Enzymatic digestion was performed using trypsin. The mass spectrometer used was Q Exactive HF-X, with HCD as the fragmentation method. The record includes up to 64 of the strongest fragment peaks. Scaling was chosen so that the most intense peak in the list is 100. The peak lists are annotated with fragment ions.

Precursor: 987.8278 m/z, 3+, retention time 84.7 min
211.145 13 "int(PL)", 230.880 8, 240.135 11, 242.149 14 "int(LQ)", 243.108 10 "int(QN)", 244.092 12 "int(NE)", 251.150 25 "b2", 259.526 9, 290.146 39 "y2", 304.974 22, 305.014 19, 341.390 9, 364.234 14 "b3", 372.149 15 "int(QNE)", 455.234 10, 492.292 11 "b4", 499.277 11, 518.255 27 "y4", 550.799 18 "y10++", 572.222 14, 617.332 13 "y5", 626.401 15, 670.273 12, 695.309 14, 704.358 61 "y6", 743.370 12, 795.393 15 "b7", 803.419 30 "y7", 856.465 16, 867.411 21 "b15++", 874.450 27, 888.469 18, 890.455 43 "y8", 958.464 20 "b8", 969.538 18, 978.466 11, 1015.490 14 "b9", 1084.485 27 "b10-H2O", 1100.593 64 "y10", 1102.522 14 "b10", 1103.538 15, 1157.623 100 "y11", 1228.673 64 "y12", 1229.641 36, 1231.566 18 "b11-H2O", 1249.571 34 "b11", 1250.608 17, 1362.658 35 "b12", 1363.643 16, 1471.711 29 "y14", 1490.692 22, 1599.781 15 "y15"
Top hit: LHLQSTDYGSFLQNEAGPLSVSVIDDR
Posterior probability: 99%
Modifications: none
Calculated mass: 2960.4516 Da
Precursor error: +3.4 ppm
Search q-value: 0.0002
Observed mass: 2960.462 Da
Order taken from the database: L1-H2, S5-D7, N14-E15, P18-L19, I24-D25, D26-R27